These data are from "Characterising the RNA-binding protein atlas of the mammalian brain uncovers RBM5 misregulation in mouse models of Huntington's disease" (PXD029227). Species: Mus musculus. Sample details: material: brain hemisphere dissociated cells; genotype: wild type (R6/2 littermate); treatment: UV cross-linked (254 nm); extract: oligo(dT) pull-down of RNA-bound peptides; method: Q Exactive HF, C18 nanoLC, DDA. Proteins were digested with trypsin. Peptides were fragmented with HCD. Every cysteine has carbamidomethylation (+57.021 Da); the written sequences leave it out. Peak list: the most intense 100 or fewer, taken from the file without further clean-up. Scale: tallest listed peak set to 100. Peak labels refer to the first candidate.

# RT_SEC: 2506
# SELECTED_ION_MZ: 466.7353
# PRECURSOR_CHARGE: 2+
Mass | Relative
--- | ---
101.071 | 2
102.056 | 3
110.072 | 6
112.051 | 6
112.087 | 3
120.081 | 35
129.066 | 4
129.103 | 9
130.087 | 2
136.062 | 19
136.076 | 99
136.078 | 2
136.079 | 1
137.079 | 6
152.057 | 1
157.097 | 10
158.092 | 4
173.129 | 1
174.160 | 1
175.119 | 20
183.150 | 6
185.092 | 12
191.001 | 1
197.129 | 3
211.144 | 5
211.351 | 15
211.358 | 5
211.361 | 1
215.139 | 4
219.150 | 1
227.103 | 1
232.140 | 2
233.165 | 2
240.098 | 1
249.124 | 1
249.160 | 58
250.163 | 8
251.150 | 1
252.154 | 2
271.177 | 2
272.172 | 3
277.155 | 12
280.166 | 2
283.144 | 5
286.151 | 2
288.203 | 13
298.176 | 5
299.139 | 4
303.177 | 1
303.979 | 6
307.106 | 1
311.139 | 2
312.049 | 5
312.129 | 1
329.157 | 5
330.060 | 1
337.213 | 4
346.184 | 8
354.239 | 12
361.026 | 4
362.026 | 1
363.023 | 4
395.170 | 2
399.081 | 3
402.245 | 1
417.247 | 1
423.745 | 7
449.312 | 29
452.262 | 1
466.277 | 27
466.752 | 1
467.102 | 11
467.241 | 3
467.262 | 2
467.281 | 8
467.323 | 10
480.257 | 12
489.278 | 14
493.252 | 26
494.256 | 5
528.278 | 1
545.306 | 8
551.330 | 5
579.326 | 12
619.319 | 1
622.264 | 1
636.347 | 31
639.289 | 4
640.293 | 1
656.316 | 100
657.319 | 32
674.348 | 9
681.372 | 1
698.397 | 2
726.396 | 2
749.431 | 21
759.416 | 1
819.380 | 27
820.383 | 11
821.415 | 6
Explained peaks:
y(1) +R: 175.12
y(2) +G: 232.14
y(3) +N: 346.18
y(4) +F: 493.25
y(5) +Y: 656.32
y(6) +Y: 819.38
b(2) +LY: 277.16
y(1)-NH3: 158.09
y(3)-NH3: 329.16
y(5)-NH3: 639.29
a(2): 249.16
int. YF-CO: 283.14
int. YF: 311.14
imm R-NH3: 112.09
imm F: 120.08
imm Y: 136.08
imm Y iso1: 137.08
a(2) iso1: 250.16
y(4) iso1: 494.26
y(5)-NH3 iso1: 640.29
y(5) iso1: 657.32
y(6) iso1: 820.38
What it could be:
  LYYFNGR [very high]
Modifications: none; Elemental formula: C45H61N11O11; Mass error: +0.9 ppm; Share of listed intensity explained: 52%; Bonds covered: 6 of 6; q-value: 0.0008; Species: Mus musculus